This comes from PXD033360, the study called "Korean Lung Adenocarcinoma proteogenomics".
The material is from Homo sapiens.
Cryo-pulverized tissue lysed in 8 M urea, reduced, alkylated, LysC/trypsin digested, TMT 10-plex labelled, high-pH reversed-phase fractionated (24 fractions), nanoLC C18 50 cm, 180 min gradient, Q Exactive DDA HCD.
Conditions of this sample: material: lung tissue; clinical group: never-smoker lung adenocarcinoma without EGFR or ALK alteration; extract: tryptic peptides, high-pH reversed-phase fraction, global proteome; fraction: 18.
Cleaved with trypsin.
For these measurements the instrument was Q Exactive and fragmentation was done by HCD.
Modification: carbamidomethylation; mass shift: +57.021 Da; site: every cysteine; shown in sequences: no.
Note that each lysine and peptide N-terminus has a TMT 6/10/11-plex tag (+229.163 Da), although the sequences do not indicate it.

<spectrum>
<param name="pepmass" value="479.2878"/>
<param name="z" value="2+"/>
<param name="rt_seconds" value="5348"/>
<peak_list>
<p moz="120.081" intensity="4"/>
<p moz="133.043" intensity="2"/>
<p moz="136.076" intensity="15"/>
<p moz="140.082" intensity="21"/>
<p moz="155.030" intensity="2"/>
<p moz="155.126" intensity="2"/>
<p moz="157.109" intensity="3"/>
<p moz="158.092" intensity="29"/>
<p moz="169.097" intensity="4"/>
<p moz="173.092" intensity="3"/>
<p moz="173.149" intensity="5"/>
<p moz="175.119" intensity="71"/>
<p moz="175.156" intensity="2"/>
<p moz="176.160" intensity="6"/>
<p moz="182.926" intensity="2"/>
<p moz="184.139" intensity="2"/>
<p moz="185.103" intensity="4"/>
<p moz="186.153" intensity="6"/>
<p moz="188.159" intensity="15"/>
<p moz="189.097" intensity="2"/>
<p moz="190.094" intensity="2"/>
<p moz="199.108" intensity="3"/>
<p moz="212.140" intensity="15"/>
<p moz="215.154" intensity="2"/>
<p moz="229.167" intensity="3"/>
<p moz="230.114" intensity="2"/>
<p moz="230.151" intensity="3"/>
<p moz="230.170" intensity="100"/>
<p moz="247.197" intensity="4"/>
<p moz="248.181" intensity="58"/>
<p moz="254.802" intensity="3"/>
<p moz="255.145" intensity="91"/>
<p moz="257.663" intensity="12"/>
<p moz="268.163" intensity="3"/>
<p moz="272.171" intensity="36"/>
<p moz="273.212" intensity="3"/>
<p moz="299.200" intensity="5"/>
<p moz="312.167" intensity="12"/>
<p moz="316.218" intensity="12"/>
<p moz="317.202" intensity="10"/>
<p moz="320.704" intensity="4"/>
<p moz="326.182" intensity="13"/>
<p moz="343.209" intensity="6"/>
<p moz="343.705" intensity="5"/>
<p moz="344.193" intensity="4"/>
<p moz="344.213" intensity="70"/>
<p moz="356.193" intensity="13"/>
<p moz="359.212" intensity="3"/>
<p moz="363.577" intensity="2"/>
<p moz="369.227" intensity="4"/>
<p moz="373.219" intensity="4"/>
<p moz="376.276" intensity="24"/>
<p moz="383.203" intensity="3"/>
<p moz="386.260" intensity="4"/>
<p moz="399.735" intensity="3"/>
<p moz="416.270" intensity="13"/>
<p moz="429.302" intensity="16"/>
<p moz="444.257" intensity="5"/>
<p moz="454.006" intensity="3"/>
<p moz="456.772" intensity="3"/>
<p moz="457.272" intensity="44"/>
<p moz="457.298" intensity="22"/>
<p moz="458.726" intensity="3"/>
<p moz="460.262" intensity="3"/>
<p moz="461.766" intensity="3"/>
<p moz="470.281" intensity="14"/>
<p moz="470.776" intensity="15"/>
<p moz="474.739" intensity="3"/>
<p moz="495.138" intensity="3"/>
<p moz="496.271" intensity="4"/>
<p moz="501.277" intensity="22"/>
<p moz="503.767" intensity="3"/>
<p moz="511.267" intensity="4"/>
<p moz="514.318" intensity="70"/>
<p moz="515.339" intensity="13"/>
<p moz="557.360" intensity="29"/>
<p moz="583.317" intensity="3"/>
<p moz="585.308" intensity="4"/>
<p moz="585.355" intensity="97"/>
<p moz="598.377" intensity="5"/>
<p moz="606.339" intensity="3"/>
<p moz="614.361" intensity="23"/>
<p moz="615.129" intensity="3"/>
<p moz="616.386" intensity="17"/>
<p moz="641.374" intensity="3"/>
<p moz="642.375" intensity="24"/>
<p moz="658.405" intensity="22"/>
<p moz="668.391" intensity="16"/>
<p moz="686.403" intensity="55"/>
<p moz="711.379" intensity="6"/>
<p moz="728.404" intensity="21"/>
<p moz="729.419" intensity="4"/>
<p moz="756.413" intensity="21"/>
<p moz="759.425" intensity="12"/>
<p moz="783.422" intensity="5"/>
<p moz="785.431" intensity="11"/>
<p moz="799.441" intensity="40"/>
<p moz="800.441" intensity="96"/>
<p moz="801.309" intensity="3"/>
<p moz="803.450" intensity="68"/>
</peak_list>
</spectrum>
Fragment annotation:
175.119,y1
272.171,y2
373.219,y3
444.257,y4
501.277,y5
614.361,y6
344.213,b1
457.298,b2
514.318,b3
585.355,b4
686.403,b5
157.109,y1-H2O
158.092,y1-NH3
255.145,y2-NH3
356.193,y3-NH3
668.391,b5-H2O
316.218,a1
429.302,a2
557.360,a4
658.405,a5
470.281,p-H2O²⁺
470.776,p-NH3²⁺
173.092,int. AT
199.108,int. TP
230.114,int. GAT
230.170,cleaved tag
ID: NLGATPR, almost certain
Calculated monoisotopic mass: 956.5606 Da; Bonds covered: 6 of 6; Protein: Alpha-mannosidase 2x (MAN2A2, P49641); Residues the ladder does not order: none